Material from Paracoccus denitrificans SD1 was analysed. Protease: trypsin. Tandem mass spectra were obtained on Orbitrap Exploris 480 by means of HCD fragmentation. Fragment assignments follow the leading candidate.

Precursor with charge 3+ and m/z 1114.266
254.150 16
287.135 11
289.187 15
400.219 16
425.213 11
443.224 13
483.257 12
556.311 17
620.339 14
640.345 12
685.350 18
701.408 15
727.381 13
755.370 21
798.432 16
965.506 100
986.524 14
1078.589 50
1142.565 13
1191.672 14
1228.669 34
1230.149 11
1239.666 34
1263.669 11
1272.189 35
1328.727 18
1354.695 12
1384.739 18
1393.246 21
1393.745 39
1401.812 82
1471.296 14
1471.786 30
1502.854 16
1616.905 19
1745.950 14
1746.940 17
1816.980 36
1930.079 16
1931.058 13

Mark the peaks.
755.370 → y6
965.506 → y8 +PL
483.257 → y8²⁺
1078.589 → y9 +L
1191.672 → y10 +I
1401.812 → y12 +PL
701.408 → y12²⁺
1502.854 → y13 +T
1616.905 → y14 +N
1745.950 → y15 +E
1816.980 → y16 +A
1930.079 → y17 +I
1228.669 → y22²⁺
1272.189 → y23²⁺ +S
1328.727 → y24²⁺ +I
1393.246 → y25²⁺ +E
1471.296 → y27²⁺ +GV
400.219 → b4
556.311 → b6 +GV
685.350 → b7 +E
798.432 → b8 +I
1384.739 → y25-NH3²⁺
254.150 → b3-H2O
1263.669 → b13-NH3
287.135 → internal-SAQ
640.345 → internal-PANLMI
1393.745 → y25²⁺ isotope
1471.786 → y27²⁺ isotope
1746.940 → y15 isotope

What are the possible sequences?
LSAQGVEISPANLMIAENTPLILPLHQDLDK
Confidence in the match: very strong

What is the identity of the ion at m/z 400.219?
The peak at m/z 400.219 is the ion b4, which here means the first 4 residues (LSAQ), charge 1+.

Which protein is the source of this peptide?
Adenylosuccinate synthetase (purA, A1AZM1), residues 86 to 116.

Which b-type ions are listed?
b4, b6, b7 and b8.